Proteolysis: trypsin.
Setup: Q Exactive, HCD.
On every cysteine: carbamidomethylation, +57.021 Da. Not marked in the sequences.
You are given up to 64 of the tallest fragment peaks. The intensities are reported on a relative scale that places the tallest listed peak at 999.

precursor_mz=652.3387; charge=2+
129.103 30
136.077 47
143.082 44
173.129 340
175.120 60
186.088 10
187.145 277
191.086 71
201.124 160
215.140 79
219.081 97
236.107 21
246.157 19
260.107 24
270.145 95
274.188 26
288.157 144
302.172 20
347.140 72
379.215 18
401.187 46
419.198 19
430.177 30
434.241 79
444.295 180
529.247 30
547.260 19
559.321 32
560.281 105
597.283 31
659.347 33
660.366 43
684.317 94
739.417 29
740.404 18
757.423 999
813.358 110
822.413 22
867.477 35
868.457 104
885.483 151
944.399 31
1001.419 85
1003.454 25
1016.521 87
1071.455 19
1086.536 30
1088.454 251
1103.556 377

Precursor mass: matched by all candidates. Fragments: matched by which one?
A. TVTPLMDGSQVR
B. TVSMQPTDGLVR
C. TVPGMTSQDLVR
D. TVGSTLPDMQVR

B

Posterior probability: 0.99
Marked peaks: 173.129 a2 | 175.120 y1 | 191.086 int(SM-CO) | 201.124 b2 | 219.081 int(SM) | 260.107 int(MQ) | 270.145 b3-H2O | 274.188 y2 | 288.157 b3 | 347.140 int(SMQ) | 379.215 y7²⁺ | 401.187 b4-H2O | 419.198 b4 | 434.241 y8-H2O²⁺ | 444.295 y4 | 529.247 b5-H2O | 547.260 b5 | 559.321 y5 | 660.366 y6 | 739.417 y7-H2O | 740.404 y7-NH3 | 757.423 y7 | 867.477 y8-H2O | 868.457 y8-NH3 | 885.483 y8 | 1016.521 y9 | 1086.536 y10-NH3 | 1103.556 y10
Apparently also in the isolation window: TLSGMESYCVR/2 at m/z 651.80, with 215.140 b2 | 302.172 b3 | 597.283 y4 | 684.317 y5 | 813.358 y6 | 944.399 y7 | 1001.419 y8 | 1088.454 y9